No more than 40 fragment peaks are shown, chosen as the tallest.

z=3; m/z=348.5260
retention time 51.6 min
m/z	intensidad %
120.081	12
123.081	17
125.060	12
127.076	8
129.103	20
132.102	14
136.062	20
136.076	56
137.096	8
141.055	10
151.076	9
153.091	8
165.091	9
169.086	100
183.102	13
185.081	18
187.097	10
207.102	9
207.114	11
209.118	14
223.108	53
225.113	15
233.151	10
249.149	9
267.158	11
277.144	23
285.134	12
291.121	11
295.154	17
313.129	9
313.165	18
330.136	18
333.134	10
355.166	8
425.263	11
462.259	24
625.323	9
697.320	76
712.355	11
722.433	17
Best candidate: SYAPRHVTL
Match probability: 98%
PTMs: none; Molecular formula: C47H74N14O13; Precursor mass error: +0.2 ppm; Bonds covered: 4 of 8; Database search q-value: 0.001; Source protein: Sialoadhesin (SIGLEC1, Q9BZZ2); Protein positions: 981-989; Taxon: Homo sapiens
Peak annotations: 132.102 = y1, 136.076 = Imm-Y, 223.108 = a2, 233.151 = y2, 462.259 = int(APRH), 712.355 = b6, 722.433 = y6

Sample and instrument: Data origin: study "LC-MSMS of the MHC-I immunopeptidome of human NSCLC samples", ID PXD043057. The analysed material came from Homo sapiens. Experimental condition: material: lung tumor tissue; clinical group: non-small cell lung carcinoma; extract: MHC class I immunoprecipitation (W6/32), eluted peptides. No enzymatic digestion preceded the measurement of these peptides. What were the spectra measured on? orbitrap.